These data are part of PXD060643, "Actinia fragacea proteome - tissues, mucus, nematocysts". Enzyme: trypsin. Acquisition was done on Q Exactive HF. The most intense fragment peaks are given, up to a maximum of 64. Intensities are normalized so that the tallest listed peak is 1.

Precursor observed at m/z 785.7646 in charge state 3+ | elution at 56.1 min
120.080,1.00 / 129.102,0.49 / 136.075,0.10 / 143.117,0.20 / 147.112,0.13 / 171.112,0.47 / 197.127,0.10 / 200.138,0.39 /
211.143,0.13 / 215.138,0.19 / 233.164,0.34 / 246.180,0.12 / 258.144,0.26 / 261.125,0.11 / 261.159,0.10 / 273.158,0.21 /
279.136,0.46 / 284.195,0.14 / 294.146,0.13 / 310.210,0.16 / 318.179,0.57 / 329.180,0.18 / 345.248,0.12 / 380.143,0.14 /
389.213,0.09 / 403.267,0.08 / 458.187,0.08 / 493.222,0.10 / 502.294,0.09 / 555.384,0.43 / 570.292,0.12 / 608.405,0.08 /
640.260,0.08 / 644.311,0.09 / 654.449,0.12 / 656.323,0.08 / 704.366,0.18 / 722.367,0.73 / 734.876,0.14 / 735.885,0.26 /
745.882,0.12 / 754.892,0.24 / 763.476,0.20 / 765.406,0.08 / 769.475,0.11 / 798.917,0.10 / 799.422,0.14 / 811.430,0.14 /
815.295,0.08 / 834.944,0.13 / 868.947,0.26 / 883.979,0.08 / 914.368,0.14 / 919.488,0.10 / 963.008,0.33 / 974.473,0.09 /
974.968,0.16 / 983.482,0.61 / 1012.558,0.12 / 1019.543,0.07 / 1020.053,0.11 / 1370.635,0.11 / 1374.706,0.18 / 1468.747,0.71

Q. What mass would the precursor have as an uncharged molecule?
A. 2354.272 Da. Working: subtract the proton mass 1.00728 from the m/z, then multiply by 3.

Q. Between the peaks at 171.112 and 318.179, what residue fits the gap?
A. Gap of 147.067 observed, consistent with residue mass 147.068 for phenylalanine (F).

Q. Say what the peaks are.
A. 147.112 -> y1, 246.180 -> y2, 345.248 -> y3, 555.384 -> y5, 654.449 -> y6, 769.475 -> y7, 1012.558 -> y9, 1468.747 -> y13, 734.876 -> y13^2+, 798.917 -> y14^2+, 883.979 -> y16^2+, 919.488 -> y17^2+, 963.008 -> y18^2+, 1019.543 -> y19^2+, 171.112 -> b2, 318.179 -> b3, 129.102 -> y1-18, 143.117 -> a2, 258.144 -> SAV internal, 310.210 -> VPL internal, 329.180 -> SAVA internal, 458.187 -> DQDV internal, 120.080 -> imm F, 799.422 -> y14^2+ iso1, 1020.053 -> y19^2+ iso1

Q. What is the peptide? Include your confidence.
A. {"VAFISAVAKPETEDQDVPLVVK": "99%"}